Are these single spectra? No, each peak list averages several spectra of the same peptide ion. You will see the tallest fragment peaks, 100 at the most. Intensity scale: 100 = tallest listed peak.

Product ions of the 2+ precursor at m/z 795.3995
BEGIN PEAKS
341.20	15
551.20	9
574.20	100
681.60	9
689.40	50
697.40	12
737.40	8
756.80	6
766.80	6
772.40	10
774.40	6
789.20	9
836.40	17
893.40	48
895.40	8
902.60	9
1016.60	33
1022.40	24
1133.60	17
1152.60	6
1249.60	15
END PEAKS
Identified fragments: {"b3": 341.20, "b5-17": 551.20, "y5": 574.20, "y6": 689.40, "b6": 697.40, "b7-17": 737.40, "y7": 836.40, "y8": 893.40, "b9": 1016.60, "y9": 1022.40, "y11": 1249.60}
Proposed sequence: VQLVQEGFDPNSTR [near certain]
Formula: C68H108N20O24
Order not fixed by the main ion series: V1-L3, V4-Q5, P10-R14

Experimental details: Species of origin: Danio rerio. The fragmentation method was CID. Fragments were measured at unit resolution, so match them within 0.5 m/z.